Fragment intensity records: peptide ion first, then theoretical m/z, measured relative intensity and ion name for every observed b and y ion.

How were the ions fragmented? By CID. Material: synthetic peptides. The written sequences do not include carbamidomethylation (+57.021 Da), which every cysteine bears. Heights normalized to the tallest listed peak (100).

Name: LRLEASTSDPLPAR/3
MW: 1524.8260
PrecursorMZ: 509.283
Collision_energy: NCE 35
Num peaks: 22
270.192 2 b2
277.176 56 y5²⁺
334.690 12 y6²⁺
343.209 23 y3
378.206 6 y7²⁺
386.222 4 b7²⁺
428.730 2 y8²⁺
429.738 11 b8²⁺
456.293 4 y4
472.246 2 y9²⁺
487.251 100 b9²⁺
535.777 5 b10²⁺
553.346 77 y5
583.356 5 b5
592.320 12 b11²⁺
628.828 36 y12²⁺
668.373 12 y6
670.388 7 b6
755.405 4 y7
771.436 5 b7
858.468 5 b8
973.495 23 b9

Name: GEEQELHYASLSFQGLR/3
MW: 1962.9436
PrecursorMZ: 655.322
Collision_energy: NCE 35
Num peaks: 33
288.203 3 y2
310.679 3 y5²⁺
316.114 1 b3
345.224 25 y3
354.195 4 y6²⁺
410.737 7 y7²⁺
444.173 1 b4
454.253 7 y8²⁺
473.283 26 y4
529.233 30 b9²⁺
571.304 2 y10²⁺
573.215 21 b5
620.352 100 y5
629.291 50 b11²⁺
639.833 7 y11²⁺
672.807 41 b12²⁺
686.299 2 b6
696.375 5 y12²⁺
707.383 69 y6
746.341 11 b13²⁺
760.896 2 y13²⁺
810.370 42 b14²⁺
820.468 10 y7
823.358 2 b7
824.926 7 y14²⁺
838.881 11 b15²⁺
889.447 21 y15²⁺
895.423 23 b16²⁺
907.500 19 y8
1057.458 8 b9
1144.491 8 b10
1257.575 4 b11
1344.607 1 b12

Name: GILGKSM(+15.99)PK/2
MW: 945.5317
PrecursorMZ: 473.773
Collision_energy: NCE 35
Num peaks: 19
147.113 2 y1
171.113 9 b2
239.620 5 y4²⁺
244.166 14 y2
284.197 5 b3
303.668 2 y5²⁺
332.178 5 y6²⁺
341.218 3 b4
388.720 100 y7²⁺
391.201 3 y3
400.720 3 b8²⁺
445.262 9 y8²⁺
478.233 3 y4
556.345 3 b6
606.328 8 y5
663.349 42 y6
703.381 11 b7
776.433 22 y7
800.433 3 b8

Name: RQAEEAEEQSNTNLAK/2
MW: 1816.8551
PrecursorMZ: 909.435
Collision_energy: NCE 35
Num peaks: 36
285.167 4 b2
331.234 9 y3
356.204 4 b3
445.277 8 y4
472.209 1 b8²⁺
485.247 21 b4
502.754 2 y9²⁺
546.325 13 y5
579.755 3 b10²⁺
614.289 39 b5
636.776 3 b11²⁺
660.367 15 y6
667.315 2 y12²⁺
685.326 31 b6
687.300 20 b12²⁺
744.321 13 b13²⁺
747.400 22 y7
800.864 100 b14²⁺
814.369 79 b7
836.382 15 b15²⁺
875.458 28 y8
943.412 75 b8
1004.501 28 y9
1071.470 74 b9
1133.543 10 y10
1158.502 30 b10
1204.580 25 y11
1272.545 34 b11
1333.623 15 y12
1373.593 21 b12
1462.666 3 y13
1487.636 25 b13
1533.703 3 y14
1600.720 35 b14
1661.761 2 y15
1671.757 31 b15

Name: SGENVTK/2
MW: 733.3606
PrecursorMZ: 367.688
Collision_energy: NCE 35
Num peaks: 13
145.061 38 b2
147.113 31 y1
248.160 51 y2
274.103 16 b3
295.661 3 y5²⁺
324.172 4 y6²⁺
347.229 11 y3
388.146 5 b4
461.272 54 y4
487.215 23 b5
588.262 28 b6
590.314 100 y5
647.336 40 y6

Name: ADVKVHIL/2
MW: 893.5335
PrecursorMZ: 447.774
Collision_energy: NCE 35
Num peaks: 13
187.071 3 b2
245.186 10 y2
286.140 2 b3
325.685 12 b6²⁺
354.742 100 y6²⁺
382.245 44 y3
412.255 6 y7²⁺
481.313 7 y4
513.303 1 b5
609.408 9 y5
650.362 43 b6
708.477 6 y6
763.446 4 b7

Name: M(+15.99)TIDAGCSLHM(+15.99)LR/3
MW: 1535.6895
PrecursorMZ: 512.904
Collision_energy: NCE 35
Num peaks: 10
249.090 12 b2
362.174 12 b3
466.726 8 y7²⁺
477.201 12 b4
495.236 35 y8²⁺
530.755 31 y9²⁺
572.297 8 y4
588.268 100 y10²⁺
644.810 85 y11²⁺
695.334 15 y12²⁺